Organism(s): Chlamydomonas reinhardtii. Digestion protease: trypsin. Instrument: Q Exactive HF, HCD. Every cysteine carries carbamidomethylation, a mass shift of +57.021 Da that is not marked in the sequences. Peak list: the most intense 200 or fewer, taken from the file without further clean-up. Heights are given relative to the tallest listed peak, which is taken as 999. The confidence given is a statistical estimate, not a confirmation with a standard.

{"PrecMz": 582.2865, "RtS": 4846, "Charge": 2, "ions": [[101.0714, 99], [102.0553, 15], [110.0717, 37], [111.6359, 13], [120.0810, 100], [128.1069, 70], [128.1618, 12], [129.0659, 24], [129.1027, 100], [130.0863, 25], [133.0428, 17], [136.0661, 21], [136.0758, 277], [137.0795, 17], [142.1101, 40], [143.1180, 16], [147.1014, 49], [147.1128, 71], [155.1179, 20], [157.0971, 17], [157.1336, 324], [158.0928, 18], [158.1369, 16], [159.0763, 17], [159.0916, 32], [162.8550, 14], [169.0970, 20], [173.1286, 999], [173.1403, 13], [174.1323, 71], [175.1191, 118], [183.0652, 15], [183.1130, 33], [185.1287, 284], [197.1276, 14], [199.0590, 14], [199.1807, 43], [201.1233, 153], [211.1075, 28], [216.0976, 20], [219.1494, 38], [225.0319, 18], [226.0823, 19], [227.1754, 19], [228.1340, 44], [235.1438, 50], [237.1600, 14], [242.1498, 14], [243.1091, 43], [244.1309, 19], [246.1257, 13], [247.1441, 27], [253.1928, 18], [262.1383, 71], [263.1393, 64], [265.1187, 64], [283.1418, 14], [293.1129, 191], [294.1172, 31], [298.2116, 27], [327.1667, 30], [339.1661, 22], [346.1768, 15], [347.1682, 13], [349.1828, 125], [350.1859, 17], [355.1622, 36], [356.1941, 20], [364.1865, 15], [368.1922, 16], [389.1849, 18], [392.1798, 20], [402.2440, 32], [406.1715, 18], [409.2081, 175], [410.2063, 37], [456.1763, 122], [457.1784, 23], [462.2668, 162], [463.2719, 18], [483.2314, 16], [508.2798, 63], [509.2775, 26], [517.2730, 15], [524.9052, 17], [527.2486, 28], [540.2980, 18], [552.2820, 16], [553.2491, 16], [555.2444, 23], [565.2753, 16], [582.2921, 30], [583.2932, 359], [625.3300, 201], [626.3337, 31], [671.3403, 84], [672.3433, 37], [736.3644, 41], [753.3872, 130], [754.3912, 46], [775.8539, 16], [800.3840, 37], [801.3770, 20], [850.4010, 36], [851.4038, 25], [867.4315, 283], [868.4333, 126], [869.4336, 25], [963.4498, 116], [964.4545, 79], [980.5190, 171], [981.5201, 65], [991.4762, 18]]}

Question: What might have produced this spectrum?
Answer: TVYEYVFDK 0.99

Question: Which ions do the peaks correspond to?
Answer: 102.0553: Imm-E | 120.0810: Imm-F | 129.1027: y1-H2O | 130.0863: y1-NH3 | 136.0758: Imm-Y | 137.0795: Imm-Y 13C | 147.1128: y1 | 173.1286: a2 | 174.1323: a2 13C | 183.1130: b2-H2O | 201.1233: b2 | 244.1309: y2-H2O | 246.1257: y4-NH3++ | 262.1383: y2 | 327.1667: y5-H2O++ | 346.1768: b3-H2O | 364.1865: b3 | 392.1798: y3-NH3 | 409.2081: y3 | 410.2063: internal YVF | 456.1763: internal YEY | 457.1784: internal YEY 13C | 508.2798: y4 | 555.2444: internal VYEY | 671.3403: y5 | 672.3433: y5 13C | 800.3840: y6 | 963.4498: y7 | 964.4545: y7 13C
Likely interfering peptide: ALLNQYLSSR (2+, m/z 582.82): 175.1191: y1 | 185.1287: b2 | 298.2116: b3 | 349.1828: y3 | 462.2668: y4 | 625.3300: y5 | 753.3872: y6 | 867.4315: y7 | 980.5190: y8